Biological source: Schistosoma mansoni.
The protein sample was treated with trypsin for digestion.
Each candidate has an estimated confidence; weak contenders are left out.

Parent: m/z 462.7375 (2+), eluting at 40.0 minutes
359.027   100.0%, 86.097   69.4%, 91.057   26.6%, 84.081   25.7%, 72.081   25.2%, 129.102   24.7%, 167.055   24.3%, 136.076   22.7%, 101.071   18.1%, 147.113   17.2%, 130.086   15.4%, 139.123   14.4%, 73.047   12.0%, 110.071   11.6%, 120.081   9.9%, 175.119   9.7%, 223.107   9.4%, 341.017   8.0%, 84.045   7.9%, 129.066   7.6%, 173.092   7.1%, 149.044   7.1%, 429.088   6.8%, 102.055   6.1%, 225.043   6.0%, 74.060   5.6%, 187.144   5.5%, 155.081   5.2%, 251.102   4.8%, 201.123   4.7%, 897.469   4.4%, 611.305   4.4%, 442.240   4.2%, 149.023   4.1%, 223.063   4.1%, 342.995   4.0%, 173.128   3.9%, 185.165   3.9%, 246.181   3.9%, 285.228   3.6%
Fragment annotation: y1 +K at 147.11 | y2 +V at 246.18 | y5 +DSY at 611.31 | y1-18 at 129.10 | y1-17 at 130.09 | a1 at 102.06 | a2 at 173.09 | immonium V at 72.08 | immonium E-18 at 84.05 | immonium K-17 at 84.08 | immonium L/I at 86.10 | immonium Y at 136.08
Likeliest peptide: EAIDSYVK, 0.90
Error: +0.5 ppm
Explained intensity: 41%
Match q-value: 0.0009
Source protein: Clathrin heavy chain (A0A3Q0KQD5)
Location: 1124-1131
Organism: Schistosoma mansoni
Measured neutral mass: 923.460 Da
Stretches of unproven order: E1-I3, D4-Y6